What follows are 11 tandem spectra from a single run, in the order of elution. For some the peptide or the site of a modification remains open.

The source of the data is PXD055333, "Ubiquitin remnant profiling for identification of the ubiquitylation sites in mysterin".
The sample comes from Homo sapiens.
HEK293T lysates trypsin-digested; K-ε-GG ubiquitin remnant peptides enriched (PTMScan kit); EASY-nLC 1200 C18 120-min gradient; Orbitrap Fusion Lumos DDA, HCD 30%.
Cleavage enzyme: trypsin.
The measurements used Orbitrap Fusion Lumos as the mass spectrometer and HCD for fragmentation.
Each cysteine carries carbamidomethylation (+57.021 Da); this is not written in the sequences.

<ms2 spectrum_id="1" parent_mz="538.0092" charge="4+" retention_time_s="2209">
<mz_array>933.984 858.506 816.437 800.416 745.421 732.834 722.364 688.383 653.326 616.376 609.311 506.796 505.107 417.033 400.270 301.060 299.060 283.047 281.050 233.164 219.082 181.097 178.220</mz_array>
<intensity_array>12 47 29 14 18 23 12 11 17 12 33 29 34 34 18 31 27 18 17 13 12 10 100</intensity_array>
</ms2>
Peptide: YCPEGVHK(gg)EYKEDPKR
Confidence in the match: tentative, 45%
Alternatives: YCPEGVHKEYK(gg)EDPKR, tentative, 40%
Localization is not certain.
Precursor neutral mass: 2148.008 Da
Fragment assignments under the best match: 400.270 = y3, 609.311 = y14 3+, 722.364 = y10 2+, 800.416 = y12 2+

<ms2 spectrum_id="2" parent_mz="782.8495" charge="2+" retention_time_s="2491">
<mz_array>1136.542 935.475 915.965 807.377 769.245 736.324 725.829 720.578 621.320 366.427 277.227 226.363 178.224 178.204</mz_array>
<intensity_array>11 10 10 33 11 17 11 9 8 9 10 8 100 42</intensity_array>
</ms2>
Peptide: (pyro)-QESTSK(gg)ADLNCSK
Confidence in the match: good, 90%
Alternatives: n/a
PTMs: cyclisation to pyroglutamate on the N-terminus and a diglycine remnant of ubiquitin on K6
Formula: C61H101N19O27S
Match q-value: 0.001
Precursor neutral mass: 1563.684 Da
Stretches of unproven order: Q1-T4, S5-K6, D8-K13
Fragment assignments: 736.324 = y6, 807.377 = y7, 1136.542 = y9

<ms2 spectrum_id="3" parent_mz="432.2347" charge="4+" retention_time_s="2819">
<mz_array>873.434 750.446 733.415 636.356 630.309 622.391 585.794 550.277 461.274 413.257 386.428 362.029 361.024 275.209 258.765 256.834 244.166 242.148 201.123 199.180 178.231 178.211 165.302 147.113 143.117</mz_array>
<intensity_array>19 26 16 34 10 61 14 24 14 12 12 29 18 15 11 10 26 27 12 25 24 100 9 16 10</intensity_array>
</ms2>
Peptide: LTK(gg)VAPEGWKEEPK
Confidence in the match: good, 90%
Alternatives: n/a
PTMs: a diglycine remnant of ubiquitin on K3
Formula: C78H124N20O24
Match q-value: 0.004
Precursor neutral mass: 1724.910 Da
Stretches of unproven order: L1-V4, P6-E12
Fragment assignments: 147.113 = y1, 244.166 = y2, 550.277 = y9 2+, 585.794 = y10 2+

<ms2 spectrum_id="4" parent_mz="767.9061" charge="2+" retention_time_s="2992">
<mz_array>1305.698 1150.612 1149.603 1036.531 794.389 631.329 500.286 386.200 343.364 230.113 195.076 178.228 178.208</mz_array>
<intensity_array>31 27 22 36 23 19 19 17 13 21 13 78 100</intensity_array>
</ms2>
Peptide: TQGVIK(gg)YMGPAGAK
Confidence in the match: good, 90%
Alternatives: n/a
PTMs: a diglycine remnant of ubiquitin on K6
Formula: C67H111N19O20S
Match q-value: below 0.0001
Precursor neutral mass: 1533.798 Da
Stretches of unproven order: T1-Q2, G3-V4, G9-K14
Fragment assignments: 230.113 = b2, 386.200 = b4, 500.286 = y6, 631.329 = y7, 794.389 = y8, 1036.531 = y9, 1149.603 = y10, 1150.612 = y10 13C, 1305.698 = y12

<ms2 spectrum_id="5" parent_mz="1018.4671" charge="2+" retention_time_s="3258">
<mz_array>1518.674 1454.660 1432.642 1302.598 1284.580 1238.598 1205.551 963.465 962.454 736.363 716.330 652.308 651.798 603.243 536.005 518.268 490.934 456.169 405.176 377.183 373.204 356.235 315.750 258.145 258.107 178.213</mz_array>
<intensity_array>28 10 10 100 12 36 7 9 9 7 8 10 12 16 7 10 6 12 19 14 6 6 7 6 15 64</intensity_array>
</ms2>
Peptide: AADFLSEPEGGPEM(ox)AK(gg)EK
Confidence in the match: good, 90%
Alternatives: n/a
PTMs: oxidation on M14 and a diglycine remnant of ubiquitin on K16
Formula: C86H134N22O33S
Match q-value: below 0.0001
Precursor neutral mass: 2034.920 Da
Stretches of unproven order: A1-D3, E9-G11, P12-E13, M14-K18
Fragment assignments: 258.107 = b3, 258.145 = y2-H2O, 377.183 = a4, 405.176 = b4, 518.268 = b5, 651.798 = y11 2+, 716.330 = y12 2+, 736.363 = y5, 962.454 = y7, 963.465 = y7 13C, 1205.551 = y10, 1238.598 = y11-CH4SO, 1284.580 = y11-H2O, 1302.598 = y11, 1518.674 = y13

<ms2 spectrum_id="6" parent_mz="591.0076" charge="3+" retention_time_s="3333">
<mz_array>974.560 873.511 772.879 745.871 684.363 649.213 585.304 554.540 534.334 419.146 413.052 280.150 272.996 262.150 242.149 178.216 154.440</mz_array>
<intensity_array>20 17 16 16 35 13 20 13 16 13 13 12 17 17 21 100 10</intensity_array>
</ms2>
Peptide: REDALVLTK(gg)QGLVSK
Confidence in the match: fair, 70%
Alternatives: REDALVLTKQGLVSK(gg), speculative, 20%
Localization is not certain.
Precursor neutral mass: 1770.001 Da
Fragment assignments under the best match: 585.304 = b5, 684.363 = b6, 873.511 = y7, 974.560 = y8

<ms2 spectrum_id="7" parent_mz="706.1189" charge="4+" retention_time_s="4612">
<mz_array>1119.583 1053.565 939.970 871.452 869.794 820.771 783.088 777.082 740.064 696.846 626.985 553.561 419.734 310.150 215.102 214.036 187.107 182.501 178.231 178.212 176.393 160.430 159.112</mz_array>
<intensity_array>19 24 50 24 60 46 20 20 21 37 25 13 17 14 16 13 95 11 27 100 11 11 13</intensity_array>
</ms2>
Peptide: DVFNQLLIHAALNCTSSVHK(gg)NVAR
Confidence in the match: good, 90%
Alternatives: n/a
PTMs: a diglycine remnant of ubiquitin on K20
Formula: C121H197N39O37S
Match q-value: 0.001
Precursor neutral mass: 2820.446 Da
Stretches of unproven order: D1-V2, N4-Q5, A10-V18, H19-R24
Fragment assignments: 187.107 = a2, 215.102 = b2, 419.734 = y6 2+, 626.985 = y16 3+, 740.064 = y19 3+, 820.771 = y21 3+, 869.794 = y22 3+, 871.452 = y15 2+, 939.970 = y16 2+

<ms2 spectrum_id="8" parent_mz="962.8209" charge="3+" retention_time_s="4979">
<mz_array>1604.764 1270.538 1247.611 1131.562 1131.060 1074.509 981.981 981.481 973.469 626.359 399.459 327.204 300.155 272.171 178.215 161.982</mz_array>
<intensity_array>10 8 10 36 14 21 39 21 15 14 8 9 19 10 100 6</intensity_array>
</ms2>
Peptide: LGEINVIGEPFLNVNCEHIK(gg)SFDK
Confidence in the match: tentative, 55%
Alternatives: n/a
Precursor neutral mass: 2885.441 Da
Fragment assignments: 300.155 = b3, 327.204 = INV internal, 626.359 = b6, 981.481 = y15 2+, 981.981 = y15 2+ 13C, 1074.509 = y17 2+, 1131.060 = y18 2+, 1131.562 = y18 2+ 13C, 1604.764 = y12

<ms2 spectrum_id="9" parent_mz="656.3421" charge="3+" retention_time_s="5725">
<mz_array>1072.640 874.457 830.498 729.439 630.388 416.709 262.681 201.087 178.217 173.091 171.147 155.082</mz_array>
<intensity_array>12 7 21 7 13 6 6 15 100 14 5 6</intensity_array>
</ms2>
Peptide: AEFGDFDIK(gg)TVLQEIK
Confidence in the match: good, 90%
Alternatives: n/a
PTMs: a diglycine remnant of ubiquitin on K9
Formula: C89H139N21O29
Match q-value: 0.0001
Precursor neutral mass: 1966.004 Da
Stretches of unproven order: A1-E2, F3-I8, L12-K16
Fragment assignments: 173.091 = a2, 201.087 = b2, 630.388 = y5, 729.439 = y6, 830.498 = y7, 1072.640 = y8

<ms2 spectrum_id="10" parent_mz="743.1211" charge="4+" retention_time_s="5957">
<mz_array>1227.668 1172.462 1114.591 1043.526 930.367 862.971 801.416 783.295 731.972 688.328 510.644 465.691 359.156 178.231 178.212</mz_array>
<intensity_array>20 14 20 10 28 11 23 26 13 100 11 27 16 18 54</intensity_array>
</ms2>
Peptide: HAWCGGNFLEVTEQILAK(gg)IPSENNK
Confidence in the match: good, 90%
Alternatives: n/a
PTMs: a diglycine remnant of ubiquitin on K18
Formula: C130H201N37O41S
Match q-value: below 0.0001
Precursor neutral mass: 2968.455 Da
Stretches of unproven order: H1-N7, L9-I15, A17-K18, P20-K25
Fragment assignments: 359.156 = TEQ internal, 465.691 = b8 2+, 688.328 = y6, 783.295 = b7, 801.416 = y7, 930.367 = b8, 1114.591 = y9, 1227.668 = y10

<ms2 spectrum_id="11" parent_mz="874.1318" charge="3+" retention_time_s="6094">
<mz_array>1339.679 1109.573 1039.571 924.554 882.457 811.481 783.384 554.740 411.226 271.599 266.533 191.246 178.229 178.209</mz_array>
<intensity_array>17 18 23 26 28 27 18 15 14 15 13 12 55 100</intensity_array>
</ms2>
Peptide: GERLELLIDK(gg)TENLVDSSVTFK
Confidence in the match: good, 90%
Alternatives: n/a
PTMs: a diglycine remnant of ubiquitin on K10
Formula: C114H190N30O40
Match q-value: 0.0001
Precursor neutral mass: 2619.374 Da
Stretches of unproven order: G1-L7, T11-E12, N13-L14, D16-K22
Fragment assignments: 783.384 = y7, 811.481 = b7, 882.457 = y8, 924.554 = b8, 1039.571 = b9, 1109.573 = y10, 1339.679 = y12